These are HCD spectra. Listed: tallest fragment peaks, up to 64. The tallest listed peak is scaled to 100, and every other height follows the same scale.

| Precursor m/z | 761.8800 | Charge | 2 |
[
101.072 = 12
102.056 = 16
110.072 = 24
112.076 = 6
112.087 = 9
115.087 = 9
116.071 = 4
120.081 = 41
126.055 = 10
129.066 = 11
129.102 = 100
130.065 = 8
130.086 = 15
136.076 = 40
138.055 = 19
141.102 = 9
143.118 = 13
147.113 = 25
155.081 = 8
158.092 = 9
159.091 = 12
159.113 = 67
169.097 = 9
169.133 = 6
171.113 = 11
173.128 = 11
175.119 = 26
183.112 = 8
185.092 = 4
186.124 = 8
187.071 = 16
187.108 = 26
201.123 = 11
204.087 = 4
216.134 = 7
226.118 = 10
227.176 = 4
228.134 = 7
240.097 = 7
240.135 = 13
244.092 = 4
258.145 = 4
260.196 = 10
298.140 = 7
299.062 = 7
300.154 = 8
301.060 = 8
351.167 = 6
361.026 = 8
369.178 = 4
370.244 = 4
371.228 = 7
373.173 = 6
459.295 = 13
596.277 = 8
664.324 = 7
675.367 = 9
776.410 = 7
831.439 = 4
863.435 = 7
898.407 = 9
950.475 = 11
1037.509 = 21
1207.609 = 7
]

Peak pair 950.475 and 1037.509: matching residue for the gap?
Delta = 87.034; match: serine (S) (residue mass 87.032).

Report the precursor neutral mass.
In daltons, 1521.745, from (m/z − 1.00728) × 2.

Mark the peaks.
ion	m/z
y1 +K	147.113
y2 +L	260.196
y4 +AQ	459.295
y6 +TD	675.367
y7 +T	776.410
y8 +S	863.435
y9 +S	950.475
y10 +S	1037.509
y12 +GL	1207.609
b2 +SV	187.108
b4 +EG	373.173
y1-H2O	129.102
y1-NH3	130.086
y3-H2O	370.244
y3-NH3	371.228
b2-H2O	169.097
b3-H2O	298.140
a2	159.113
internal GLS-H2O	240.135
internal GLS	258.145
internal EGL	300.154
imm. Q	101.072
imm. E	102.056

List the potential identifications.
SVEGLSSSTTDAQLK
ID confidence: highly likely, 90%

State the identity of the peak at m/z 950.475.
Peak m/z 950.475 -> y9: the last 9 residues (SSTTDAQLK), charge 1+.

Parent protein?
RNA-binding protein 33 (RBM33, Q96EV2), residues 1101 to 1115.